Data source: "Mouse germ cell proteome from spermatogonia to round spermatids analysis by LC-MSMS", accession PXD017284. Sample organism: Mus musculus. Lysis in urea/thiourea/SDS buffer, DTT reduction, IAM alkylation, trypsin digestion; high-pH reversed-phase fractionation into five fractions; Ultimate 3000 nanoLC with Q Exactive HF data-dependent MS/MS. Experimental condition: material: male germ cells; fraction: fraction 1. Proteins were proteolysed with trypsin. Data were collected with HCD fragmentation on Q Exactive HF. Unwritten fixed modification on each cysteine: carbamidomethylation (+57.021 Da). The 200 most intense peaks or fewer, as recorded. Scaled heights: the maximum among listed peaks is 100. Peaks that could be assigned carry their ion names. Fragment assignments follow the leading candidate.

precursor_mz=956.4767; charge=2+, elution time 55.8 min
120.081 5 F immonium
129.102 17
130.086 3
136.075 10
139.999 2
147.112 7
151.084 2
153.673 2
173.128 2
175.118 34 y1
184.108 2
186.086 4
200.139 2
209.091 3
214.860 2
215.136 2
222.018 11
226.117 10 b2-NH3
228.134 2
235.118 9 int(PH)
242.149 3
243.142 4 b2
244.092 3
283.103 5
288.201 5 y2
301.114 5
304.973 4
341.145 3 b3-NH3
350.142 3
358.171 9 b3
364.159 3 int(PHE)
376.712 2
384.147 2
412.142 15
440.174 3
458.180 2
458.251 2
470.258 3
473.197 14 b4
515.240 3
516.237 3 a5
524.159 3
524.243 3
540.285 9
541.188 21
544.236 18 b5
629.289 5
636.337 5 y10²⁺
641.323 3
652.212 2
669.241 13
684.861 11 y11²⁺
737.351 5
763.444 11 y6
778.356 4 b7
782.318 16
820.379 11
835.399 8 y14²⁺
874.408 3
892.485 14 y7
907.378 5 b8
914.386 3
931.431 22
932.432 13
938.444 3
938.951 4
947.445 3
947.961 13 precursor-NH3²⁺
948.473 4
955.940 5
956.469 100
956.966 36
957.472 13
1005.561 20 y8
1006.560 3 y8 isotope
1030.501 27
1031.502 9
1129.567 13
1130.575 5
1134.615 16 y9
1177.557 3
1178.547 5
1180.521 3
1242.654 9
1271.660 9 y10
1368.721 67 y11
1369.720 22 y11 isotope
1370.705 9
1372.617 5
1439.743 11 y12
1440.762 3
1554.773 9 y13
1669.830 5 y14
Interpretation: NKDDAPHELESQFILR
Confidence: very high
Modified residues: none
Chemical formula: C83H130N24O28
Monoisotopic mass: 1910.9486 Da
Precursor mass error: -5.1 ppm
Intensity explained: 40%